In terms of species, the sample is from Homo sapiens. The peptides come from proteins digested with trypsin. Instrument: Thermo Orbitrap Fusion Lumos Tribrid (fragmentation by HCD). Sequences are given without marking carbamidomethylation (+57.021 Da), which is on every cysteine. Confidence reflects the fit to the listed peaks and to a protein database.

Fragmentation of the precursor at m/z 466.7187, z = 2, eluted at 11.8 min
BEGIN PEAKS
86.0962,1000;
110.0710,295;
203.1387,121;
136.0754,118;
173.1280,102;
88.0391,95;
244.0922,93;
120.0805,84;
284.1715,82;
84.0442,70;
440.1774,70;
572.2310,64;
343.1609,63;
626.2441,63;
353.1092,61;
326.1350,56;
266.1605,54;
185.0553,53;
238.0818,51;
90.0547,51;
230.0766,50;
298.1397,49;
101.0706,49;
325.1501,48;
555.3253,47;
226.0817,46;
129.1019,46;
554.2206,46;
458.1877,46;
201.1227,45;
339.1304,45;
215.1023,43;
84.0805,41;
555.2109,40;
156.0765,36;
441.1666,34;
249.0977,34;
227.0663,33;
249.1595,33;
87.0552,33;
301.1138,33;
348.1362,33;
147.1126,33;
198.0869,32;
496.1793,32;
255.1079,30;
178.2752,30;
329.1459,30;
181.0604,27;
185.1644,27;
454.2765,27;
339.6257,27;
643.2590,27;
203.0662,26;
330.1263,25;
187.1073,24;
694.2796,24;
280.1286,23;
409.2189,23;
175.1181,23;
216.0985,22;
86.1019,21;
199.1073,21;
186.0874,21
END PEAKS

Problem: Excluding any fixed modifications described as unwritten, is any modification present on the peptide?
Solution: Nope.

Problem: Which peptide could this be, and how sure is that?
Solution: QDVDNASLA
Confidence: secure, 99%
Other possibilities: none

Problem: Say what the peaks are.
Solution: 84.0442 Q-17 immonium, 86.0962 L/I immonium, 87.0552 N immonium, 88.0391 D immonium, 90.0547 y1, 101.0706 a1, 173.1280 int. SL-28, 186.0874 int. NA, 187.1073 int. DV-28, 201.1227 int. SL, 203.1387 y2, 215.1023 int. DV, 216.0985 a2, 226.0817 b2-18, 227.0663 b2-17, 230.0766 int. DN, 244.0922 b2, 301.1138 int. DNA, 325.1501 b3-18, 326.1350 b3-17, 329.1459 int. VDN, 330.1263 int. DVD, 343.1609 b3, 440.1774 b4-18, 458.1877 b4, 554.2206 b5-18, 572.2310 b5, 626.2441 b6-17

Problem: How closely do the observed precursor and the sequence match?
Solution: The mass error is -2.0 ppm, as the calculated m/z is 466.7196.